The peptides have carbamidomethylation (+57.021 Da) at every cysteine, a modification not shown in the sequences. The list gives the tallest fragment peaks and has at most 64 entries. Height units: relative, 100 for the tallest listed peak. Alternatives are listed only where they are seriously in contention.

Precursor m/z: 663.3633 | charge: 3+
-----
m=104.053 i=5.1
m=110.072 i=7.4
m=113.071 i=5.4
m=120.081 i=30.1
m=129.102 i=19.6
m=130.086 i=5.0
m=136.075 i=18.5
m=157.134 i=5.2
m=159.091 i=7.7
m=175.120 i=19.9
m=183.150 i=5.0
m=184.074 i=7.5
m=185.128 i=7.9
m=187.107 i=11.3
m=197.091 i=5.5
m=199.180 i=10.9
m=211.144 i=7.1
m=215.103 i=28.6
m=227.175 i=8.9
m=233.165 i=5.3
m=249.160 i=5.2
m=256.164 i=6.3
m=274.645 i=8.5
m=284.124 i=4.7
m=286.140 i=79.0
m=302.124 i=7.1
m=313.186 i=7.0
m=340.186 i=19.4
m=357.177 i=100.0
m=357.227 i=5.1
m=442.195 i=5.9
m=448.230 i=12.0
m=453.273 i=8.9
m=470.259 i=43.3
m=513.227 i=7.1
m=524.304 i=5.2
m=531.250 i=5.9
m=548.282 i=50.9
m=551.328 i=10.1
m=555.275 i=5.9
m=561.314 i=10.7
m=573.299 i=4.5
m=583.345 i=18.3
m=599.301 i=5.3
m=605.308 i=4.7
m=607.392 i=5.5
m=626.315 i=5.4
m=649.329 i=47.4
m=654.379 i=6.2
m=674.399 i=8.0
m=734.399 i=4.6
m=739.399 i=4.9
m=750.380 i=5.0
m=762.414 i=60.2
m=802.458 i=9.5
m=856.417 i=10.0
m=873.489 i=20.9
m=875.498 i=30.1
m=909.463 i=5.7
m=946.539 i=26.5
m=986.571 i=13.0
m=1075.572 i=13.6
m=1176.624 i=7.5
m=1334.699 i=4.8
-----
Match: (+27.99)-SVAALLAGTTEAILTPFER
Confidence: fairly high
PTMs: formylation on the N-terminus
Chemical formula: C89H146N22O29
Theoretical neutral mass: 1987.0626 Da
Precursor error: +2.7 ppm
Explained intensity: 66%
Cleavages seen: 14 of 18
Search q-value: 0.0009
From protein: Mitochondrial nicotinamide adenine dinucleotide transporter SLC25A51 (Slc25a51, Q5HZI9)
Protein positions: 123-141
Protein's organism: Mus musculus
Ion assignments:
| m/z | ion |
|---|---|
| 120.081 | immonium F |
| 157.134 | internal AL-CO |
| 175.120 | y1 |
| 185.128 | internal AL |
| 187.107 | a2 |
| 197.091 | b2-H2O |
| 199.180 | internal LL-CO |
| 215.103 | b2 |
| 227.175 | internal LL |
| 256.164 | internal AAL |
| 274.645 | y4++ |
| 286.140 | b3 |
| 357.177 | b4 |
| 470.259 | b5 |
| 548.282 | y4 |
| 583.345 | b6 |
| 649.329 | y5 |
| 654.379 | b7 |
| 762.414 | y6 |
| 875.498 | y7 |
| 946.539 | y8 |
| 1075.572 | y9 |
| 1176.624 | y10 |
| 1334.699 | y12 |

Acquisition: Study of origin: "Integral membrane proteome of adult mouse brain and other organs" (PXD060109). The sample was prepared from Mus musculus. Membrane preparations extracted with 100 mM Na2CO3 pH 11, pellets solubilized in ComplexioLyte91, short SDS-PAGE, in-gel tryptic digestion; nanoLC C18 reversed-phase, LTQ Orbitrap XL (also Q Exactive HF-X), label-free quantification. Peptides were produced with trypsin as the protease.